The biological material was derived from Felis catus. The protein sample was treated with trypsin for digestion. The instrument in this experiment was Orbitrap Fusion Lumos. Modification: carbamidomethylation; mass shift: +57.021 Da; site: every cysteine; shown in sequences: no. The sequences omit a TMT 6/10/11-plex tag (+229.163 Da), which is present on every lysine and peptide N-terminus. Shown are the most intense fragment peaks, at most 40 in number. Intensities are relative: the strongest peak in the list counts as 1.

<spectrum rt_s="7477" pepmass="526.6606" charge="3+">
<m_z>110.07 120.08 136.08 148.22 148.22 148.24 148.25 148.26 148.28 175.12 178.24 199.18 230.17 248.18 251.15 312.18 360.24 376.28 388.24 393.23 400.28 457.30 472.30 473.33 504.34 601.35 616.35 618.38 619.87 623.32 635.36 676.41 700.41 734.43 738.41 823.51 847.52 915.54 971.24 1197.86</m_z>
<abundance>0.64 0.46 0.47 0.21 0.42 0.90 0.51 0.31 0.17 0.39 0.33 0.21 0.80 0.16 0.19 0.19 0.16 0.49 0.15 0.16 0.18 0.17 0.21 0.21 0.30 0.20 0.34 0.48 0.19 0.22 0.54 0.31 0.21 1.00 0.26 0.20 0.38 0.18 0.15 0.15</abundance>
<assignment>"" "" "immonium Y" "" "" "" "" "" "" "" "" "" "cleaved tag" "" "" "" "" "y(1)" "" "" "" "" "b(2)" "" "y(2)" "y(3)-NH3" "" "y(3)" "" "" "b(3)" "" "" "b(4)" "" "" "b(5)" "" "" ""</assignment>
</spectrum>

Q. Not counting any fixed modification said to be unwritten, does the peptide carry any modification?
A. No.

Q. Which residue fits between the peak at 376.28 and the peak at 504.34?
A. For a gap of 128.06, the match is glutamine (Q), with residue mass 128.06.

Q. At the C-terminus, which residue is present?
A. Lysine (K)

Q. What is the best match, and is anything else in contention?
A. ELYVILNQK
Confidence: 0.99

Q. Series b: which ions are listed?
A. b2, b3, b4 and b5.

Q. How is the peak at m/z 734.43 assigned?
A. m/z 734.43 is due to b(4), that is, the first 4 residues (ELYV), charge 1+.